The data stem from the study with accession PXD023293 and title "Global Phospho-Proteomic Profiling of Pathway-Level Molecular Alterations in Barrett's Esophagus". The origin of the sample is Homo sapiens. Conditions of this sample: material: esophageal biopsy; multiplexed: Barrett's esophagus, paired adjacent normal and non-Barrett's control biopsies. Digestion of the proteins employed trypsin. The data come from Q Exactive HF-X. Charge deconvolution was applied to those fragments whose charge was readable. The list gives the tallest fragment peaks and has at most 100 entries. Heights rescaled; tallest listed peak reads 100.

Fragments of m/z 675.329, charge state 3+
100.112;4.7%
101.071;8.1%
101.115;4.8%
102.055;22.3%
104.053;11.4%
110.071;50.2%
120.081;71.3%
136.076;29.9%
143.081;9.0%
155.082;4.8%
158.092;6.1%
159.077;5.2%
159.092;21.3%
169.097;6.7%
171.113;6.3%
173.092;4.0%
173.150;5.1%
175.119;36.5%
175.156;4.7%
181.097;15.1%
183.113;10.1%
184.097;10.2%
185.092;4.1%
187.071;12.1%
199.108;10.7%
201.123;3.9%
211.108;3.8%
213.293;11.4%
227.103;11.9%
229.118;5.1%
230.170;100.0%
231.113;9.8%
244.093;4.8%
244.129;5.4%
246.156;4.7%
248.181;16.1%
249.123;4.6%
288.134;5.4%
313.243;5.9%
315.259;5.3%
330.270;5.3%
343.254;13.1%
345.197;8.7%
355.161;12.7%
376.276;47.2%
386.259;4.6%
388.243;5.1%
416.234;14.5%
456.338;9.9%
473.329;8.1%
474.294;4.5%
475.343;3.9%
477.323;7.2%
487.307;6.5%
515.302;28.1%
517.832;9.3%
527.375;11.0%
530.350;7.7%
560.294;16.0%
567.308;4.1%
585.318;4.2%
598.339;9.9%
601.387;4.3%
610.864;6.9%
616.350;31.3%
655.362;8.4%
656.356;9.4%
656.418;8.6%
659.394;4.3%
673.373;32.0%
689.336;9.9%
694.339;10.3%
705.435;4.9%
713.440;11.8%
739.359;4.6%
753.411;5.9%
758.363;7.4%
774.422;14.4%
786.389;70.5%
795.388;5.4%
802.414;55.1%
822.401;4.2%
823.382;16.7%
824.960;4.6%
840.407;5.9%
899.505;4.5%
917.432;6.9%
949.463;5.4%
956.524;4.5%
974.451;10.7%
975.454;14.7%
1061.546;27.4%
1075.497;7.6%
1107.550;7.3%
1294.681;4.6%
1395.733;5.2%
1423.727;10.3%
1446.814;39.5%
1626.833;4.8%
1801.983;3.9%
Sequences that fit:
1. [TMT6plex]-DAVTGEFTGMPEQWAR [high]
Modified residues: a TMT 6/10/11-plex tag on the N-terminus; Formula: C86[13C]4H135N22[15N]O28S; Intensity explained: 49%; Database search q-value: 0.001; Specificity: one end was not made by the enzyme; Residues whose order the peaks leave open: Q13-W14
Fragment assignments: 101.07 (imm. Q) | 102.06 (imm. E) | 104.05 (imm. M) | 120.08 (imm. F) | 158.09 (y1-NH3) | 159.09 (imm. W) | 175.12 (y1) | 230.17 (tag ion) | 246.16 (y2) | 345.20 (b1) | 355.16 (internal-PEQ) | 388.24 (a2) | 416.23 (b2) | 487.31 (a3) | 515.30 (b3) | 560.29 (y4) | 598.34 (b4-H2O) | 616.35 (b4) | 655.36 (b5-H2O) | 673.37 (b5) | 689.34 (y5) | 774.42 (a6) | 786.39 (y6) | 802.41 (b6) | 917.43 (y7) | 974.45 (y8) | 1075.50 (y9) | 1107.55 (b9)